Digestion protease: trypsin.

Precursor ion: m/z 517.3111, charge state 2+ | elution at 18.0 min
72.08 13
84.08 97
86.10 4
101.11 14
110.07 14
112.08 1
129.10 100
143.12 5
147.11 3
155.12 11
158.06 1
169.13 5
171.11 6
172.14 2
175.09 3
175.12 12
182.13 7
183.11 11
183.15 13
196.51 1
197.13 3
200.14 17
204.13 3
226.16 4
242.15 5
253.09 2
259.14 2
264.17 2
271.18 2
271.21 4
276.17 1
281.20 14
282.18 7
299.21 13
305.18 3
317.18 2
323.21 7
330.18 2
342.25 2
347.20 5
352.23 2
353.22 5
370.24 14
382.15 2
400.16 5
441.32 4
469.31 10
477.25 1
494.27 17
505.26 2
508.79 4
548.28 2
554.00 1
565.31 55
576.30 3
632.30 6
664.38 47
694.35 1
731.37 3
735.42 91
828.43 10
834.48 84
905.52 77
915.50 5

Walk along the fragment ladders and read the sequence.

With a charge of 2+, the precursor at m/z 517.3111 amounts to 1032.608 Da as a neutral molecule.

y fragments, read from the C-terminus, starting with one water and one proton (19.018):
y1 175.12: +156.10 = R
y2 276.17: +101.05 = T
y3 347.20: +71.03 = A
y4 494.27: +147.07 = F
y5 565.31: +71.04 = A
y6 664.38: +99.07 = V
y7 735.42: +71.04 = A
y8 834.48: +99.06 = V
y9 905.52: +71.04 = A
Last y ion to whole peptide (MH+): 128.09 = K

With a proton (1.007) as the starting point, the b ladder from the N-terminus reads:
b2 200.14: +199.13 = a gap that could be A + K
b3 299.21: +99.07 = V
b4 370.24: +71.03 = A
b5 469.31: +99.07 = V

Matched peptide: KAVAVAFATR. Calculated mass: 1032.608 Da.

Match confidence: 99%
Marked peaks: 72.08 (imm(V)), 84.08 (imm(K-17)), 101.11 (a1), 143.12 (int(AV-28)), 171.11 (int(AV)), 172.14 (a2), 175.12 (y1), 182.13 (b2-18), 183.11 (b2-17), 200.14 (b2), 226.16 (b5-18^2), 242.15 (int(AVA)), 259.14 (y2-17), 271.21 (a3), 276.17 (y2), 281.20 (b3-18), 282.18 (b3-17), 299.21 (b3), 330.18 (y3-17), 342.25 (a4), 347.20 (y3), 352.23 (b4-18), 353.22 (b4-17), 370.24 (b4), 441.32 (a5), 469.31 (b5), 477.25 (y4-17), 494.27 (y4), 508.79 (prec-17^2), 548.28 (y5-17), 565.31 (y5), 664.38 (y6), 735.42 (y7), 834.48 (y8), 905.52 (y9)